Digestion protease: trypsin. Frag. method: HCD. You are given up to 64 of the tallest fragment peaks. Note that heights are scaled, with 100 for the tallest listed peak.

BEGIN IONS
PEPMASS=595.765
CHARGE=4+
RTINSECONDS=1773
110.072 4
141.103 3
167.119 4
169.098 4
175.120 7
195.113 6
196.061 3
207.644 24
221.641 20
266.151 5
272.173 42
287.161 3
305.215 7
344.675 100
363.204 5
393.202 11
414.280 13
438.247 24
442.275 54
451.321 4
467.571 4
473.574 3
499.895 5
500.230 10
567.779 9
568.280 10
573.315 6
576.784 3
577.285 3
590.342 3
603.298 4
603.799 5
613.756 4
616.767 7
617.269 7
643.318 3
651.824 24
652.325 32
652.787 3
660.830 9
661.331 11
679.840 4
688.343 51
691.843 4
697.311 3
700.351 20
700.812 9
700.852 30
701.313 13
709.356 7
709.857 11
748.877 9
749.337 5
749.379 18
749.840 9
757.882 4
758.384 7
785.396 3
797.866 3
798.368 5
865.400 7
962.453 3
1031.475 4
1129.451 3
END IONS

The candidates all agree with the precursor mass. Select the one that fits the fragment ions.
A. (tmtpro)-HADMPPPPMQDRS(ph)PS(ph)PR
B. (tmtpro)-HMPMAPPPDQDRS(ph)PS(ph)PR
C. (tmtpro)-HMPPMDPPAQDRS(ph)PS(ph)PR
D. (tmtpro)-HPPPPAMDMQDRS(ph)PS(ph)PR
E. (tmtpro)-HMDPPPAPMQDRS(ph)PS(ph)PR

Option: E; peptide: (tmtpro)-HMDPPPAPMQDRS(ph)PS(ph)PR. Ion matches (b and y): 4 for A, 6 for B, 6 for C, 4 for D and 10 for E.

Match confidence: near certain
Assignments: imm(H) (110.072); int. PA-CO (141.103); int. PP-CO (167.119); int. PA (169.098); y1 (175.120); int. PP (195.113); b1(2+) (221.641); int. PPA (266.151); y2 (272.173); b2(2+) (287.161); tag ion (305.215); b3(2+) (344.675); int. PPPA (363.204); b4(2+) (393.202); a1 (414.280); y4-H3PO4 (438.247); b1 (442.275); b2 (573.315); y10-H3PO4(2+) (616.767); y10-H3PO4(2+)+i (617.269); b3 (688.343); y12-H3PO4(2+) (700.812); y12-H3PO4(2+)+i (701.313); y13-H3PO4(2+) (749.337); y13-H3PO4(2+)+i (749.840); b4 (785.396); y14-H3PO4(2+) (797.866); y14-H3PO4(2+)+i (798.368)